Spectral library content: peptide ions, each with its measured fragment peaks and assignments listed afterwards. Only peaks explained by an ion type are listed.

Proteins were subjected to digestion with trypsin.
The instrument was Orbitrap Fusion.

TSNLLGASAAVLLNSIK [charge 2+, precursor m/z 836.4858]
[
mz:199.180 int:52 <int(LL-28)>
mz:200.139 int:70 <int(NL-28)>
mz:227.175 int:53 <int(LL)>
mz:228.133 int:68 <int(NL)>
mz:242.149 int:46 <int(LGA)>
mz:303.129 int:260 <b3>
mz:315.166 int:53 <int(SNL)>
mz:341.218 int:53 <int(NLL)>
mz:388.219 int:176 <a4>
mz:398.203 int:50 <b4-18>
mz:416.214 int:350 <b4>
mz:461.271 int:107 <y4>
mz:501.303 int:68 <a5>
mz:511.288 int:83 <b5-18>
mz:529.297 int:132 <b5>
mz:574.357 int:100 <y5>
mz:639.346 int:51 <b7-18>
mz:640.334 int:65 <b7-17>
mz:657.359 int:66 <b7>
mz:687.440 int:136 <y6>
mz:786.508 int:92 <y7>
mz:857.546 int:171 <y8>
mz:928.581 int:156 <y9>
mz:1015.614 int:381 <y10>
mz:1086.652 int:144 <y11>
mz:1143.672 int:999 <y12>
mz:1256.755 int:389 <y13>
]
Reliability: 99%

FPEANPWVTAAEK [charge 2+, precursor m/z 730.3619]
[
mz:129.101 int:291 <y1-18>
mz:130.085 int:82 <y1-17>
mz:147.111 int:135 <y1>
mz:199.106 int:93 <int(PE-28)>
mz:217.131 int:202 <a2>
mz:227.100 int:177 <int(PE)>
mz:245.126 int:249 <b2>
mz:298.136 int:219 <int(PEA)>
mz:346.177 int:155 <a3>
mz:347.187 int:113 <y3>
mz:374.167 int:226 <b3>
mz:412.180 int:154 <int(PEAN)>
mz:418.224 int:110 <y4>
mz:519.273 int:301 <y5>
mz:559.245 int:298 <b5>
mz:656.823 int:779 <y12^2+>
mz:721.349 int:88 <parent-18^2+>
mz:804.407 int:172 <y7>
mz:901.469 int:999 <y8>
mz:1015.515 int:521 <y9>
mz:1086.542 int:331 <y10>
mz:1215.577 int:217 <y11>
]
Reliability: 99%

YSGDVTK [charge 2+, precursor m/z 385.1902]
[
mz:129.102 int:74 <y1-18>
mz:130.086 int:36 <y1-17>
mz:136.075 int:999 <immonium Y>
mz:147.112 int:78 <y1>
mz:201.123 int:17 <int(VT)>
mz:223.107 int:174 <a2>
mz:230.150 int:44 <y2-18>
mz:248.160 int:220 <y2>
mz:251.102 int:41 <b2>
mz:260.087 int:91 <int(SGD)>
mz:272.124 int:21 <int(GDV)>
mz:347.229 int:83 <y3>
mz:359.156 int:27 <int(SGDV)>
mz:373.172 int:23 <int(GDVT)>
mz:462.256 int:23 <y4>
mz:519.277 int:167 <y5>
mz:588.298 int:26 <y6-18>
mz:606.308 int:389 <y6>
]
Reliability: 99%

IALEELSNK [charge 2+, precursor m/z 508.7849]
[
mz:129.102 int:156 <y1-18>
mz:147.112 int:78 <y1>
mz:157.133 int:849 <a2>
mz:185.128 int:899 <b2>
mz:215.139 int:144 <int(LE-28)>
mz:243.134 int:150 <int(LE)>
mz:261.156 int:89 <y2>
mz:298.212 int:73 <b3>
mz:314.171 int:56 <int(ALE)>
mz:348.188 int:192 <y3>
mz:372.176 int:105 <int(LEE)>
mz:416.724 int:126 <y7^2+>
mz:461.271 int:162 <y4>
mz:590.313 int:361 <y5>
mz:719.355 int:499 <y6>
mz:832.439 int:999 <y7>
mz:903.474 int:543 <y8>
]
Reliability: 99%

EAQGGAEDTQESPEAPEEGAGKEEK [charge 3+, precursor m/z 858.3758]
[
mz:173.092 int:131 <a2>
mz:183.077 int:163 <b2-18>
mz:311.135 int:458 <b3-18>
mz:329.148 int:128 <b3>
mz:368.157 int:165 <b4-18>
mz:425.177 int:327 <b5-18>
mz:496.214 int:149 <b6-18>
mz:537.259 int:503 <y10^2+>
mz:572.777 int:182 <y11^2+>
mz:573.275 int:195 <y11^2+ iso1>
mz:685.825 int:602 <y13^2+>
mz:718.377 int:161 <y7>
mz:729.336 int:262 <y14^2+>
mz:793.857 int:152 <y15^2+>
mz:908.409 int:262 <y17^2+>
mz:908.919 int:405 <y17^2+ iso1>
mz:957.416 int:135 <y18-17^2+>
mz:965.921 int:336 <y18^2+>
mz:966.427 int:462 <y18^2+ iso1>
mz:987.392 int:154 <b10>
mz:1030.445 int:444 <y19^2+>
mz:1073.511 int:669 <y10>
mz:1094.483 int:362 <y21^2+>
mz:1094.980 int:575 <y21^2+ iso1>
mz:1114.484 int:242 <y22-17^2+>
mz:1122.985 int:999 <y22^2+>
mz:1178.510 int:210 <y23-17^2+>
mz:1273.598 int:144 <y12>
mz:1370.638 int:435 <y13>
mz:1457.674 int:179 <y14>
]
Reliability: 99%